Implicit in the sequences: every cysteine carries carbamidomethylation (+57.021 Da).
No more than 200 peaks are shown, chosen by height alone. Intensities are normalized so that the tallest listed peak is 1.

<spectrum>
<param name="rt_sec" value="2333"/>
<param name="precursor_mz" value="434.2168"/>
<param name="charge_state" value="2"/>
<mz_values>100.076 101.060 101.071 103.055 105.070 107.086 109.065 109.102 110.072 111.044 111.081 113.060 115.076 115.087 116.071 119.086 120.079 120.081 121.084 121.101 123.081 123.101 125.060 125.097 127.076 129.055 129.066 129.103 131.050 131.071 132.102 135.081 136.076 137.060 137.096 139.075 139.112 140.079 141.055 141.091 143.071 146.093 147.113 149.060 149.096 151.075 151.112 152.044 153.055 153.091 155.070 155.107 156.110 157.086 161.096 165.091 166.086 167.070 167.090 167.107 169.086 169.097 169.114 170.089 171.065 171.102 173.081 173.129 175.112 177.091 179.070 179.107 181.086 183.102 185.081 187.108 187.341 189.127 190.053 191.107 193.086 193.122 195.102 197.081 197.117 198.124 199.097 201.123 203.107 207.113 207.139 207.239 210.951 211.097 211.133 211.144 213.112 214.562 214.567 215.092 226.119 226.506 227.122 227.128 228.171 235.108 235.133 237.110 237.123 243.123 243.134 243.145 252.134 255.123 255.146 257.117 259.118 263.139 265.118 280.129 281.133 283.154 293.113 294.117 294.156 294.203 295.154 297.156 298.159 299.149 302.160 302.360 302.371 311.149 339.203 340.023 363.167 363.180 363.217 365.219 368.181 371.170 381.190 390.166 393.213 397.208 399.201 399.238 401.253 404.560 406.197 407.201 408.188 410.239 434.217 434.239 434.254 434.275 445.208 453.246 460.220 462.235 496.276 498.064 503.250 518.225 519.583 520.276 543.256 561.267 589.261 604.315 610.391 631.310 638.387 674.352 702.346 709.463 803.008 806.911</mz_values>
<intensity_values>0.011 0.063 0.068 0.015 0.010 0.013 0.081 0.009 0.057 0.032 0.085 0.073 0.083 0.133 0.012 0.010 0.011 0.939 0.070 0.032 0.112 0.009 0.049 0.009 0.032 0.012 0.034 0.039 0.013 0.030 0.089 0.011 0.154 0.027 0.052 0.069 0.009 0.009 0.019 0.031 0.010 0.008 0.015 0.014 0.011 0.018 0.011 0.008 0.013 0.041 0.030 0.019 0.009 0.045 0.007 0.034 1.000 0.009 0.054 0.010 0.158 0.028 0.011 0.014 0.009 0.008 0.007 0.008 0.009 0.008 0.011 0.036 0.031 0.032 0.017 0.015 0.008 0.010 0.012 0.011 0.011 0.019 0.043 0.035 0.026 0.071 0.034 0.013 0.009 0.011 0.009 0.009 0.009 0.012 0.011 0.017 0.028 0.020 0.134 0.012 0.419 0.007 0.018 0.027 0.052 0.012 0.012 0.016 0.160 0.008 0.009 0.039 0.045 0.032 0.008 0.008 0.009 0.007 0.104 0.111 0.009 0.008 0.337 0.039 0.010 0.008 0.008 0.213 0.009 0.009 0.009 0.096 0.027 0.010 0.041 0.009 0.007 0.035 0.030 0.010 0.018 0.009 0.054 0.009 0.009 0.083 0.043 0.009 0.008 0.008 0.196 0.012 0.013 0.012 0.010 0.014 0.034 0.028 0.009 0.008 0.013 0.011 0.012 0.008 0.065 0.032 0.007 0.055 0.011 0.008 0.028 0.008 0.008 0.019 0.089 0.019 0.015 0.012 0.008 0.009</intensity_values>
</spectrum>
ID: YELPQAF (85%)
Chemical formula: C42H58N8O12; Calculated mass: 866.4174 Da; Mass error: +1.9 ppm; Share of listed intensity explained: 51%; Cleavages seen: 5 of 6; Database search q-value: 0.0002; Precursor neutral mass: 866.419 Da; Residues the ladder does not order: Y1-E2
Ions assigned:
- imm. Q, 101.071
- imm. F, 120.081
- imm. F iso1, 121.084
- imm. Y, 136.076
- y1, 166.086
- y1 iso1, 167.090
- internal PQ-28, 198.124
- internal LP, 211.144
- internal PQ, 226.119
- internal PQ iso1, 227.122
- y2, 237.123
- internal EL, 243.134
- a2, 265.118
- b2, 293.113
- b2 iso1, 294.117
- internal PQA, 297.156
- internal PQA iso1, 298.159
- internal LPQ, 339.203
- b3, 406.197
- b3 iso1, 407.201
- internal LPQA, 410.239
- precursor^2, 434.217
- y4-17, 445.208
- y4, 462.235
- b4, 503.250
- b5, 631.310
- a6, 674.352
- b6, 702.346

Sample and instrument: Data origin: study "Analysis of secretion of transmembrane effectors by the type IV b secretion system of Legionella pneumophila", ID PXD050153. The analysed material came from Legionella pneumophila. Proteolytic enzyme: trypsin. Acquisition: HCD on Q Exactive.